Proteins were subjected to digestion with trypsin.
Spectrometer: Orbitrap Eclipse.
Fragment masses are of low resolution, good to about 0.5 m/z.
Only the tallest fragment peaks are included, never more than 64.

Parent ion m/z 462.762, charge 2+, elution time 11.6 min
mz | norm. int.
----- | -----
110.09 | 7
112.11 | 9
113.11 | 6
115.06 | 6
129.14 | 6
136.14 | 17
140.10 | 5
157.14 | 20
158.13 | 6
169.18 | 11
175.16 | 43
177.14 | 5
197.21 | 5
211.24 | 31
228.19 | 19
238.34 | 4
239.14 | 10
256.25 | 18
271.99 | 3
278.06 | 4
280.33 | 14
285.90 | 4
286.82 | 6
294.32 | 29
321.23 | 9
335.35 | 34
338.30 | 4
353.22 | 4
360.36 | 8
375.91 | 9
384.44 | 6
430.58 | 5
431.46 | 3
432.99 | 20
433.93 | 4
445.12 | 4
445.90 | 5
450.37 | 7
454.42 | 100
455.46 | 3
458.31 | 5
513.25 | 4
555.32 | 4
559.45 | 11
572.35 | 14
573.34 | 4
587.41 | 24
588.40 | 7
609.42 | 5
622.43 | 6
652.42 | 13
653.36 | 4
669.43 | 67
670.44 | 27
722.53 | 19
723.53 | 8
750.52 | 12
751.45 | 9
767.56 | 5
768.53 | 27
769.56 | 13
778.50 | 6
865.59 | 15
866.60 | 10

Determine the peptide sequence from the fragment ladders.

For the precursor at m/z 462.762 in charge state 2+, the neutral mass is 923.509 Da.

y fragments, read from the C-terminus, starting with one water and one proton (19.018):
y1 175.16: +156.14 = R
y2 338.30: +163.14 = Y
y4 572.35: +234.05 = a mass that would fit A + Y, or F + S, or H + P, or M(+15.99) + S
y5 669.43: +97.08 = P
y6 768.53: +99.10 = V
Step from the last y ion to MH+: 155.99 = R

The b-ion series, read from the N-terminus, with a start of 1.007 (one proton):
b2 256.25: +255.24 = a mass that would fit R + V
b3 353.22: +96.97 = P
b4 450.37: +97.15 = P
b5 587.41: +137.04 = H
b6 750.52: +163.11 = Y
From the final b ion to the full peptide (MH+, water subtracted): 155.99 = R

The assignment is RVPPHYR, and calculation gives its mass as 923.509 Da.

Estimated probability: 0.99
Peak assignments:
immonium H 110.09
a1+ 129.14
immonium Y 136.14
y1-H2O+ 157.14
y1+ 175.16
a2+ 228.19
b2-H2O+ 238.34
b2-NH3+ 239.14
b2+ 256.25
y4++ 286.82
b5++ 294.32
y2-NH3+ 321.23
y5++ or b3-H2O+ 335.35
y2+ 338.30
b3+ 353.22
b4+ 450.37
y3-NH3+ 458.31
y4-NH3+ 555.32
a5+ 559.45
y4+ 572.35
y4+ M+1 573.34
b5+ 587.41
b5+ M+1 588.40
y5-NH3+ 652.42
y5-NH3+ M+1 653.36
y5+ 669.43
y5+ M+1 670.44
b6+ 750.52
y6+ 768.53
y6+ M+1 769.56